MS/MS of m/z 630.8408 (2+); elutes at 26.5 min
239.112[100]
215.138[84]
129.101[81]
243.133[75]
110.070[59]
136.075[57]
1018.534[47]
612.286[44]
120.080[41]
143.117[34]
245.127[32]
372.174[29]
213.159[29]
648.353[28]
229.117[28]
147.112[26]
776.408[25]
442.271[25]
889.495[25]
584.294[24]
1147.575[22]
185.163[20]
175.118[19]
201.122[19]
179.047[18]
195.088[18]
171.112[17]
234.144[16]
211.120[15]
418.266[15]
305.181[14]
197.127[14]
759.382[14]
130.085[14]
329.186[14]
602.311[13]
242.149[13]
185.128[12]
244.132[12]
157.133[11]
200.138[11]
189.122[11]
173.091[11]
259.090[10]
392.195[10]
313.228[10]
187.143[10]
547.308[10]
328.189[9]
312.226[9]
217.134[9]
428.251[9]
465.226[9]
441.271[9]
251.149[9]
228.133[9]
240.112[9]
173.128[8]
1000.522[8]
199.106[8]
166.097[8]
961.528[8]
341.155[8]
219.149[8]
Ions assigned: y1 = 147.112, y2 = 234.144, y3 = 305.181, y4 = 418.266, y5 = 547.308, y6 = 648.353, y7 = 776.408, y8 = 889.495, y9 = 1018.534, y10 = 1147.575, b2 = 243.133, b3 = 372.174, y1-18 = 129.101, y1-17 = 130.085, y7-17 = 759.382, y9-18 = 1000.522, a2 = 215.138
Sequence: IEELQTELASK
How sure: 0.99
Lower-ranked matches: none
Modified residues: none | Bonds covered: 10 of 10 | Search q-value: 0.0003 | Neutral mass: 1259.667 Da

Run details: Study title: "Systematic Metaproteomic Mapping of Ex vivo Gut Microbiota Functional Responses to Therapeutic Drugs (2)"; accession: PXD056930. Conditions of this sample: organism: human gut metagenome; material: feces (ex vivo cultured gut microbiota). Peptides were produced with trypsin as the protease. The spectra come from Orbitrap Exploris 480, and fragmentation was by HCD.